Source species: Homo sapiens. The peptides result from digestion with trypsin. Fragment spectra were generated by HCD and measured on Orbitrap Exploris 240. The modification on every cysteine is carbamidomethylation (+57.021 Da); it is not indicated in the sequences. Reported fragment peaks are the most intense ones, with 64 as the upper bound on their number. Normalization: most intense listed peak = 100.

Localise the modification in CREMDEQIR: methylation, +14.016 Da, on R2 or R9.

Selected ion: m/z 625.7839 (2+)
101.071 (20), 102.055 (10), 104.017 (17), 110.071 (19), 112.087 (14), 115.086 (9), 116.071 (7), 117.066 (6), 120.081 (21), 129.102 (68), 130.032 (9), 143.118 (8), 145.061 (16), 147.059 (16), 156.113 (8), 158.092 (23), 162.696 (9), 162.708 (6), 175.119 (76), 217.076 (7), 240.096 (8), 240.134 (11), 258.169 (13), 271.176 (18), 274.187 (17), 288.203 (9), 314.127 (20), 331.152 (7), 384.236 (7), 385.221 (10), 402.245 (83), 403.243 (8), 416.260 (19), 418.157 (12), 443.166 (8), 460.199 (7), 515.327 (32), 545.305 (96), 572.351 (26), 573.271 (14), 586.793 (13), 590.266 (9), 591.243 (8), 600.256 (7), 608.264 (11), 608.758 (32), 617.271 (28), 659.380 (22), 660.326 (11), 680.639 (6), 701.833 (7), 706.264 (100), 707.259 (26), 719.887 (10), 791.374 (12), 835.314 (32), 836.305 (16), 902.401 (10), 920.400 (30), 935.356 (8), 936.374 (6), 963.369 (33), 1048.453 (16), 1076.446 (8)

Modified at R2: CR(+14.02)EMDEQIR. Compatible with y_1 at 175.119, y_4 at 545.305 and b_5 at 706.264: R2. Not compatible: R9.

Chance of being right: 0.90
Interpreted peaks: 175.119 = y_1; 288.203 = y_2; 416.260 = y_3; 545.305 = y_4; 660.326 = y_5; 791.374 = y_6; 920.400 = y_7; 331.152 = b_2; 460.199 = b_3; 591.243 = b_4; 706.264 = b_5; 835.314 = b_6; 418.157 = b_6++; 963.369 = b_7; 1076.446 = b_8; 158.092 = y_1-NH3; 271.176 = y_2-NH3; 902.401 = y_7-H2O; 314.127 = b_2-NH3; 443.166 = b_3-NH3; 1048.453 = a_8; 617.271 = precursor-NH3++; 101.071 = immonium Q; 102.055 = immonium E; 112.087 = immonium R-NH3